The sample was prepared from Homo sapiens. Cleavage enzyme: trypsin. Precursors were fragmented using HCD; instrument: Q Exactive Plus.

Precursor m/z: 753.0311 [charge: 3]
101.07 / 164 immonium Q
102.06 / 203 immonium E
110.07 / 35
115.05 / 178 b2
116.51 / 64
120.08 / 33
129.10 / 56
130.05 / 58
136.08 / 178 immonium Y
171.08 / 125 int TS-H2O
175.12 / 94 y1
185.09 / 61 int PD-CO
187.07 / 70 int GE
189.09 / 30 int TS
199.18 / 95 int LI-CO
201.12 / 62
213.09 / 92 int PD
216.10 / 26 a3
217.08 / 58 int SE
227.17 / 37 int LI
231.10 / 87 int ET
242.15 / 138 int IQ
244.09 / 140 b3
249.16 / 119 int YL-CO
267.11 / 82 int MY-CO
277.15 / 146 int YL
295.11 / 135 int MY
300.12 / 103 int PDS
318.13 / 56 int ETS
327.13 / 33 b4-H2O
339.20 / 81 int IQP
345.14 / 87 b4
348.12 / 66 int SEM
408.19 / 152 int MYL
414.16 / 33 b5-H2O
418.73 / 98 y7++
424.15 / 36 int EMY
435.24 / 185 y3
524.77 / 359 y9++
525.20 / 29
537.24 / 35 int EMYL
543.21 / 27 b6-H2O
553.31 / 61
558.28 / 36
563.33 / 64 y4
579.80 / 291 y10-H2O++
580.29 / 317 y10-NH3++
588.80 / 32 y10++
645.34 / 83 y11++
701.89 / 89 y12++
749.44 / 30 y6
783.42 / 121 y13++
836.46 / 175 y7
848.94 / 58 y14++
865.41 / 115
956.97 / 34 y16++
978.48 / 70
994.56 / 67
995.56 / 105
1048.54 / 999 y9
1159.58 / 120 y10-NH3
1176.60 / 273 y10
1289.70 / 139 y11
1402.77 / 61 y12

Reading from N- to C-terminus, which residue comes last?
R, arginine.

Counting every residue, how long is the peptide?
It has 20 residues.

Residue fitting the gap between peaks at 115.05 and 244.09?
The step is 129.04; glutamate (E) has residue mass 129.04 and matches it.

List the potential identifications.
GGETSEMYLIQPDSSVKPYR (0.99)

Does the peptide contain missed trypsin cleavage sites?
None present.

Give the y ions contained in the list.
y1, y3, y4, y6, y7, y9, y10, y11, y12, y13, y14 and y16.